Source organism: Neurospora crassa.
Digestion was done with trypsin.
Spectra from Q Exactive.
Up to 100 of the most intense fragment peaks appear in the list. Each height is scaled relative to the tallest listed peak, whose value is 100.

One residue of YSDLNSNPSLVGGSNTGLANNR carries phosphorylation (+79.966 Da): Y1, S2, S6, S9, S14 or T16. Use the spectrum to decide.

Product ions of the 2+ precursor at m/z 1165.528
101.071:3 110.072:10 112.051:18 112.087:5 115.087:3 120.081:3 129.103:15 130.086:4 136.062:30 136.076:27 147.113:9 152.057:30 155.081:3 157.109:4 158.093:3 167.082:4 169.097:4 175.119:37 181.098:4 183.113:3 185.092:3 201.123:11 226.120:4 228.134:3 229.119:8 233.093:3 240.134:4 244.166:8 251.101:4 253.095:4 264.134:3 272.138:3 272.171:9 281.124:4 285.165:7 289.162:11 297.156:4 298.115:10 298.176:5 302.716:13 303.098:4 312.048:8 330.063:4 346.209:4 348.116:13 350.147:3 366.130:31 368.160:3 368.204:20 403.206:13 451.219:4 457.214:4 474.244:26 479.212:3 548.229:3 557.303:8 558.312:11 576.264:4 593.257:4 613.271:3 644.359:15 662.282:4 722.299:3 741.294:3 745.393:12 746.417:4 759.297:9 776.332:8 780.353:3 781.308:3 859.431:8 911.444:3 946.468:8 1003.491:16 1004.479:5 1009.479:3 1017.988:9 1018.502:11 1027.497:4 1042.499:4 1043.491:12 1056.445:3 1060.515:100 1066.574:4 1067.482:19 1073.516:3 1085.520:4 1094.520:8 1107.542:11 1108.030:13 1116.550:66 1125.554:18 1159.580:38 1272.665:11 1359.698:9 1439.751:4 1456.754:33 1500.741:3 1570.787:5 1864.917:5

The modified residue is S6: YSDLNS[Phospho]NPSLVGGSNTGLANNR. S6, not S9, is consistent with y14 at 1359.698, y15 at 1456.754 and y16 at 1570.787. What is seen for b2 at 251.101, b3 at 366.130 and b5 at 593.257 fits S6 and does not fit S2. On the basis of b2 at 251.101, b3 at 366.130 and b5 at 593.257, the site that fits is S6, not Y1.

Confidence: confident, 99%
Assignments: 175.119: y1, 289.162: y2, 403.206: y3, 474.244: y4, 745.393: y7, 859.431: y8, 946.468: y9, 1003.491: y10, 1060.515: y11, 1159.580: y12, 1272.665: y13, 1359.698: y14, 1456.754: y15, 1570.787: y16, 251.101: b2, 366.130: b3, 479.212: b4, 593.257: b5, 157.109: y1-H2O, 158.093: y1-NH3, 272.138: y2-NH3, 457.214: y4-NH3, 1042.499: y11-H2O, 1043.491: y11-NH3, 233.093: b2-H2O, 348.116: b3-H2O, 662.282: b6-H3PO4, 776.332: b7-H3PO4, 451.219: a4, 1116.550: parent-H3PO4^2, 167.082: internal PS-H2O, 183.113: internal SL-H2O, 185.092: internal PS, 201.123: internal SL, 228.134: internal LN, 229.119: internal DL, 298.176: internal PSL, 112.087: imm R-NH3, 136.076: imm Y